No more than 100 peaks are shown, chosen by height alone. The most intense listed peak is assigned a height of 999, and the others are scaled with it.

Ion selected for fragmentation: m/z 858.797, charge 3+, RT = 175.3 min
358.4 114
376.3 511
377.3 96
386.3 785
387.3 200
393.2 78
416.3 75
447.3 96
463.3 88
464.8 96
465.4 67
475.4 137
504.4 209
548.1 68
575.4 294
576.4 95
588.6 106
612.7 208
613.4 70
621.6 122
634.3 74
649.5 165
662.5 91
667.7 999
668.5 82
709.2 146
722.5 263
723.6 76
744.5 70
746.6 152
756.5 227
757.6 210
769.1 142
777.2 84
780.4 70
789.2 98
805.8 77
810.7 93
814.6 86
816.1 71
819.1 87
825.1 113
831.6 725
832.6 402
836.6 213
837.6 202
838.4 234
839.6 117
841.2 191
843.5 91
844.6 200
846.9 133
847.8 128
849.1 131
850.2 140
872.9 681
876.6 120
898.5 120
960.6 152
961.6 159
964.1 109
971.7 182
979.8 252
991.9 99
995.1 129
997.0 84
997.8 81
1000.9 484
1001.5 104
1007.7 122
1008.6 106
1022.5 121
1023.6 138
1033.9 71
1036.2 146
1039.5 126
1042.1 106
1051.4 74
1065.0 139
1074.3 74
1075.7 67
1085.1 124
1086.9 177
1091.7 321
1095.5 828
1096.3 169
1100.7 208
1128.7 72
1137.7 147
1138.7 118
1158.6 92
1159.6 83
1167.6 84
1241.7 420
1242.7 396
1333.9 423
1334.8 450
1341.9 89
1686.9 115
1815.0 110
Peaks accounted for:
- y1, 376.3
- y2, 504.4
- y3, 575.4
- y4, 722.5
- y5, 836.6
- y6, 1022.5
- y7, 1137.7
- y9, 1333.9
- y9^2, 667.7
- y13^2, 872.9
- y18^2, 1095.5
- b2, 386.3
- b7, 831.6
- b7^2, 416.3
- b11, 1241.7
- b11^2, 621.6
- b14^2, 777.2
- b17^2, 1000.9
- b18^2, 1036.2
- b3-H2O, 465.4
- b6-H2O, 756.5
- b9-H2O, 1007.7
- b10-H2O^2, 548.1
- a5, 649.5
- a2 or y1-H2O, 358.4
- y1 iso1, 377.3
- b2 iso1, 387.3
- y3 iso1, 576.4
- y4 iso1, 723.6
- b7 iso1, 832.6
- y7 iso1, 1138.7
- b11 iso1, 1242.7
First choice: [TMT6plex]-GVPPPPGPPSEPVDWNFAQK[TMT6plex]
Confidence: 99%
Runners-up: none
Modifications: a TMT 6/10/11-plex tag on the N-terminus and a TMT 6/10/11-plex tag on K20 | Elemental formula: C115[13C]8H182N26[15N]2O32 | Matched intensity: 53% | Bond coverage: 10 of 19 | Source protein: Kinesin-like protein KIF1C (KIF1C, O43896) | Taxon: Homo sapiens | Measured neutral mass: 2573.369 Da | Residues whose order the peaks leave open: G1-V2, P3-G7, P8-E11, P12-V13

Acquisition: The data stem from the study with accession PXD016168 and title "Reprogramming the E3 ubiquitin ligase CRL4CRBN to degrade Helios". Origin (species): Homo sapiens. Experimental condition: run type: fraction series; strain: Jurkat; material: cells; health: T-cell acute lymphoblastic leukemia cell line; time: 4 hours; tmt channels: vehicle (DMSO) x3, ALV1 1 µM, ALV2 1 µM; fraction: 13. Protease used: trypsin. Instrument = Orbitrap Fusion Lumos; fragmentation = CID. Fragments were measured at unit resolution, so match them within 0.5 m/z.